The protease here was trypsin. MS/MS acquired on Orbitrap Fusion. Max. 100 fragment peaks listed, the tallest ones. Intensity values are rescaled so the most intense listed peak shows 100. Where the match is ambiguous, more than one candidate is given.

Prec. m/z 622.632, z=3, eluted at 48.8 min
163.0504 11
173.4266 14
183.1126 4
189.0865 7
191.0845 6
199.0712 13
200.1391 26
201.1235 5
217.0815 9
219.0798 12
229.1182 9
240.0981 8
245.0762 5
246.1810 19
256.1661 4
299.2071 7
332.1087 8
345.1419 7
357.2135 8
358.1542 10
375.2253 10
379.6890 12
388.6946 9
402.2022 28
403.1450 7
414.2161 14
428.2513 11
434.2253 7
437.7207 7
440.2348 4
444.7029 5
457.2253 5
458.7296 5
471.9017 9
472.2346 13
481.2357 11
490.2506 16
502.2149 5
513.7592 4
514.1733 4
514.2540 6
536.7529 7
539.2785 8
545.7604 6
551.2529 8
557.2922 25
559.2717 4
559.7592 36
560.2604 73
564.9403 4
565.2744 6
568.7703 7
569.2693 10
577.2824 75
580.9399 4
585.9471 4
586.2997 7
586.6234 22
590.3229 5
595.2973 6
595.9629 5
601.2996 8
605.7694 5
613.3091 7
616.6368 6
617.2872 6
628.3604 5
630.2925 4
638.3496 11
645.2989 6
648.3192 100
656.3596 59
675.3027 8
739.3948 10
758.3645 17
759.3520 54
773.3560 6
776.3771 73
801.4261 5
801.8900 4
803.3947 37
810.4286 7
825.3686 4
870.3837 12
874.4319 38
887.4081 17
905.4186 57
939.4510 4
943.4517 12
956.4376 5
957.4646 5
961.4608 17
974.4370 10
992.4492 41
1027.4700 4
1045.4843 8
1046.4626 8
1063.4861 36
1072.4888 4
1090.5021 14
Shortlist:
* AKVEEVM[+15.9949]ASEQASDEVK (near certain)
Formula: C76H128N20O32S
Intensity explained: 78%
Bond coverage: 14 of 16
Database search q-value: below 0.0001
Residues the ladder does not order: A1-K2, V16-K17
Fragment ions: 648.3192 is y(6), 577.2824 is y(5), 776.3771 is y(7), 560.2604 is y(5)-NH3, 656.3596 is b(6), 905.4186 is y(8), 759.3520 is y(7)-NH3, 992.4492 is y(9), 874.4319 is b(8), 803.3947 is b(7), 1063.4861 is y(10), 402.2022 is b(7)++, 200.1391 is b(2), 557.2922 is b(5), 246.1810 is y(2), 887.4081 is y(8)-H2O, 961.4608 is b(9), 758.3645 is y(7)-H2O, 490.2506 is y(4), 1090.5021 is b(10), 199.0712 is internal SE-H2O, 472.2346 is y(4)-H2O, 943.4517 is b(9)-H2O, 219.0798 is internal M[+15.9949]A, 379.6890 is y(7)-H2O++, 428.2513 is b(4), 481.2357 is b(9)++, 638.3496 is b(6)-H2O, 375.2253 is y(3), 739.3948 is b(7)-CH4SO, 974.4370 is y(9)-H2O, 229.1182 is internal VE, 388.6946 is y(7)++, 217.0815 is internal SE, 332.1087 is internal SDE, 601.2996 is p-CH4SO+++, 1046.4626 is y(10)-NH3, 539.2785 is b(5)-H2O, 1045.4843 is y(10)-H2O, 357.2135 is y(3)-H2O, 299.2071 is b(3), 536.7529 is b(10)-H2O++, 437.7207 is b(8)++, 345.1419 is internal SEQ, 403.1450 is internal ASDE, 189.0865 is internal SE-CO, 545.7604 is b(10)++, 645.2989 is b(12)++, 191.0845 is internal M[+15.9949]A-CO, 457.2253 is internal VEEV, 444.7029 is y(8)-NH3++, 605.7694 is y(11)++, 245.0762 is internal DE, 201.1235 is internal VE-CO, 183.1126 is b(2)-NH3, 1072.4888 is b(10)-H2O, 559.2717 is y(5)-H2O, 825.3686 is y(15)-NH3++